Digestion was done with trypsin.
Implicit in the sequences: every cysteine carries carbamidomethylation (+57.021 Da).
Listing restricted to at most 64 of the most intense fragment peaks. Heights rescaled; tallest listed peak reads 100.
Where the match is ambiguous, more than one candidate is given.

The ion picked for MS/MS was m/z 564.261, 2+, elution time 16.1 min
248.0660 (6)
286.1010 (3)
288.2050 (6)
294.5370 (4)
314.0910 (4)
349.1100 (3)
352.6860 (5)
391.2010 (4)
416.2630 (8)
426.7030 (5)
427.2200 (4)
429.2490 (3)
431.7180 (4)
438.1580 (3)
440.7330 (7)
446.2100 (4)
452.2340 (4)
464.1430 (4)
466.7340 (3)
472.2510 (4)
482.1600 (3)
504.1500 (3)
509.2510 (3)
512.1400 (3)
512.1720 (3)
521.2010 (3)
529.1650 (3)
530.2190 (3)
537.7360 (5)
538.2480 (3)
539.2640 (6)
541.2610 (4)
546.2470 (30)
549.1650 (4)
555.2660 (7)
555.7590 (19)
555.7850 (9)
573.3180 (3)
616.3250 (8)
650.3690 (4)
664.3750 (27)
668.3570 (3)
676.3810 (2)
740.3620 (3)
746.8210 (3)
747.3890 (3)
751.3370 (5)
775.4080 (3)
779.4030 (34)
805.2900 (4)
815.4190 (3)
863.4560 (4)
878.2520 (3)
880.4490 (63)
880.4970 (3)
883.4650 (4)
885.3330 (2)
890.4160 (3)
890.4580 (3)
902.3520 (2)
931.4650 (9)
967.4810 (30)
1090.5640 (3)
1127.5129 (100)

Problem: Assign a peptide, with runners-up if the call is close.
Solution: CSTDTFQIR
Certainty: 99%
Other possibilities: none found

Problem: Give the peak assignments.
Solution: parent = 1127.5129, y7 = 880.4490, y6 = 779.4030, y8 = 967.4810, y5 = 664.3750, y3 = 416.2630, y7 2+ = 440.7330, b2 = 248.0660, y2 = 288.2050, b4 = 464.1430

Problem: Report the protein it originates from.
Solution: Uncharacterized protein LOC104239032 (LOC104239032, A0A1U7XQH3, Nicotiana sylvestris), residues 104 to 112 (not unique: other genes encoding it, 1).

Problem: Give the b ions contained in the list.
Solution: b2 and b4.

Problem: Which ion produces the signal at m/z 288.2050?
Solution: Peak m/z 288.2050 -> y2: the last 2 residues (IR), charge 1+.